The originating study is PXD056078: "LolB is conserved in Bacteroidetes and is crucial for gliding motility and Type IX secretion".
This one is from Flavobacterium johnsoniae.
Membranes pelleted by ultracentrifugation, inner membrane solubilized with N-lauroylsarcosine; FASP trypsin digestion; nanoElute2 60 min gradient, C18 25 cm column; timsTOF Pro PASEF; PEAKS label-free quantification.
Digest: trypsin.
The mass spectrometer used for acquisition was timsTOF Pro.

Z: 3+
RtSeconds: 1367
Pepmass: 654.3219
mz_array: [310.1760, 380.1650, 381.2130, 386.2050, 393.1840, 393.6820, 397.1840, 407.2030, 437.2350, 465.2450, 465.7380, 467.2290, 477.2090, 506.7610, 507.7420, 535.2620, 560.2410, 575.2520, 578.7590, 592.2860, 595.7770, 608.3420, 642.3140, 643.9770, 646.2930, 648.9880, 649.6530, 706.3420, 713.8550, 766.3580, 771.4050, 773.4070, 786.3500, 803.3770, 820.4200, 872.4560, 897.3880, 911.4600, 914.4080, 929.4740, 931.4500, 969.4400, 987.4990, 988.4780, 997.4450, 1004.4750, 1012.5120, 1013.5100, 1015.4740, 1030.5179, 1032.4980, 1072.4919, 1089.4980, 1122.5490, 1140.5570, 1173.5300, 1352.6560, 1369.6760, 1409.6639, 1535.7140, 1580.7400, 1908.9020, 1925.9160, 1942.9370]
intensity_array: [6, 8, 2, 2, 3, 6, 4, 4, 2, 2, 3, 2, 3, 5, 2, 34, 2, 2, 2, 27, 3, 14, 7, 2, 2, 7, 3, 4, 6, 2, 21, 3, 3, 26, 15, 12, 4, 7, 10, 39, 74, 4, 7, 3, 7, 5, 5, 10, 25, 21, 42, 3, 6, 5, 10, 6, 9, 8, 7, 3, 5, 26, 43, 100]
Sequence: SRYQGPNQTGTYNLAYK - almost certain
Molecular formula: C86H129N25O28 | Theoretical neutral mass: 1959.9439 Da | Precursor error: -0.0 ppm | Backbone bonds with an ion: 11 of 16 | Organism: Flavobacterium johnsoniae | Residues the ladder does not order: S1-Y3, P6-N7, N13-L14, Y16-K17
Peak annotations:
310.1760: y2
381.2130: y3
608.3420: y5
771.4050: y6
386.2050: y6^2
872.4560: y7
929.4740: y8
465.2450: y8^2
1030.5179: y9
1369.6760: y12
713.8550: y13^2
407.2030: b3
535.2620: b4
592.2860: b5
803.3770: b7
931.4500: b8
1032.4980: b9
1089.4980: b10
595.7770: b11^2
1580.7400: b14
911.4600: y8-18
1012.5120: y9-18
1013.5100: y9-17
506.7610: y9-18^2
1140.5570: y10-18
1352.6560: y12-17
1409.6639: y13-17
575.2520: b5-17
786.3500: b7-17
393.1840: b7-18^2
393.6820: b7-17^2
914.4080: b8-17
1015.4740: b9-17
507.7420: b9-18^2
1072.4919: b10-17
1173.5300: b11-17
397.1840: internal QGPN